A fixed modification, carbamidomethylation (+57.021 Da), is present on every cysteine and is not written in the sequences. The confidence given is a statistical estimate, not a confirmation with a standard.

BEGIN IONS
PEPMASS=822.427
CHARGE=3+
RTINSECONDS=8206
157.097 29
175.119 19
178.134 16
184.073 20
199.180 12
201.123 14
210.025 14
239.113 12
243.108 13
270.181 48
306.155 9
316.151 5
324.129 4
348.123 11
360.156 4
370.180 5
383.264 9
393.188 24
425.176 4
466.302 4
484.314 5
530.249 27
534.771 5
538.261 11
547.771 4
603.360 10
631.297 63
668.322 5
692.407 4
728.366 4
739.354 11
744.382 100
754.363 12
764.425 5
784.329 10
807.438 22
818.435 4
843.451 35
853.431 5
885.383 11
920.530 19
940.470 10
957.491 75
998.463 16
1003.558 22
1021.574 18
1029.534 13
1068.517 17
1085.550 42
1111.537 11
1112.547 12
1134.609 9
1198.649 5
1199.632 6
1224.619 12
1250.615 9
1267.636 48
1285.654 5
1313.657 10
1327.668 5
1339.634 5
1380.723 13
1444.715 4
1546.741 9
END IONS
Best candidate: (carb)-IILTHADLTMDIQNVITHSMR (confidence 0.85)
Modified residues: carbamylation on the N-terminus
Chemical formula: C105H177N31O33S2
Cleavages seen: 19 of 20
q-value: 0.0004
Measured neutral mass: 2464.259 Da
Labelled peaks:
157.097 b1
175.119 y1
239.113 internal-TH
243.108 internal-QN
270.181 b2
306.155 y2
316.151 y5²⁺
324.129 internal-HAD
348.123 internal-TMD
360.156 internal-MDI
383.264 b3
393.188 y3
425.176 internal-THAD
466.302 b4-H2O
484.314 b4
530.249 y4
534.771 y9-NH3²⁺
603.360 b5-H2O
631.297 y5
692.407 b6
744.382 y6
807.438 b7
843.451 y7
920.530 b8
940.470 y8-NH3
957.491 y8
1003.558 b9-H2O
1021.574 b9
1068.517 y9-NH3
1085.550 y9
1267.636 b11
1313.657 y11
1380.723 b12
1444.715 y12

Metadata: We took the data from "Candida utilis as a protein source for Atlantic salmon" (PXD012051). The sample was sourced from Salmo salar. Proteins were proteolysed with trypsin. The peptides were measured on Q Exactive.